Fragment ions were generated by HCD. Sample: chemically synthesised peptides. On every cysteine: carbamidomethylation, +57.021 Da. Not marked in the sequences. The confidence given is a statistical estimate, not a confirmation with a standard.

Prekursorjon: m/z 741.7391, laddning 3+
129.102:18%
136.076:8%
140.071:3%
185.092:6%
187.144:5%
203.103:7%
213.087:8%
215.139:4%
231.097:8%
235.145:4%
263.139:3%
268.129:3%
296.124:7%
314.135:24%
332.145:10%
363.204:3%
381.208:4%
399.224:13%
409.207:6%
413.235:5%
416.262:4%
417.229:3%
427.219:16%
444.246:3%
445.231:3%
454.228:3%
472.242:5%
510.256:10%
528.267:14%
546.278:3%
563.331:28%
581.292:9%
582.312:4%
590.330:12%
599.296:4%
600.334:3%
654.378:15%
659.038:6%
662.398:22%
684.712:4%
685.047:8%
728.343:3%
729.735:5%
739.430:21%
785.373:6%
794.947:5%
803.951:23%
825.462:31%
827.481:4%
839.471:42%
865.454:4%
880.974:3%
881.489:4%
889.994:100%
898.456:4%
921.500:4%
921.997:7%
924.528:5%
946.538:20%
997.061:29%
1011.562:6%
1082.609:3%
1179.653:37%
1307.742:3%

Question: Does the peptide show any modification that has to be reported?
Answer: No, nothing to report.

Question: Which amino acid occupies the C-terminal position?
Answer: Arginine (R).

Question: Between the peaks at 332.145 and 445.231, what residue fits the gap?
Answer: Peak-to-peak difference 113.086; matches leucine or isoleucine (L/I), residue mass 113.084.

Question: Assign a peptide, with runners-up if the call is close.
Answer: ETTITAEGLKPASVYVFQIR
Chance of being right: 0.99
Also possible: none in contention

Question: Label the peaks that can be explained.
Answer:
imm Y: 136.076
int. TI-CO: 187.144
a2: 203.103
b2-H2O: 213.087
int. TI: 215.139
b2: 231.097
int. VY-CO: 235.145
int. VY: 263.139
b3-H2O: 314.135
b3: 332.145
y6^2: 413.235
y3: 416.262
b4-H2O: 427.219
b4: 445.231
b5-H2O: 528.267
b5: 546.278
y4: 563.331
y10^2: 590.330
y11^2: 654.378
y5: 662.398
b7-H2O: 728.343
y13^2: 739.430
b8-H2O: 785.373
y14-H2O^2: 794.947
y14^2: 803.951
y6: 825.462
y15^2: 839.471
y16-NH3^2: 881.489
y16^2: 889.994
b9-H2O: 898.456
y7: 924.528
y17^2: 946.538
y18^2: 997.061
y8: 1011.562
y9: 1082.609
y10: 1179.653
y11: 1307.742

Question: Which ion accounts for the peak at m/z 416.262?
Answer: The ion y3 gives the peak at m/z 416.262; it corresponds to the last 3 residues (QIR), charge 1+.

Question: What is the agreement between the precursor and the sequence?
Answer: The error is +0.4 ppm relative to the theoretical m/z of 741.7388.

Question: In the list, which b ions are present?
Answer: b2, b3, b4 and b5.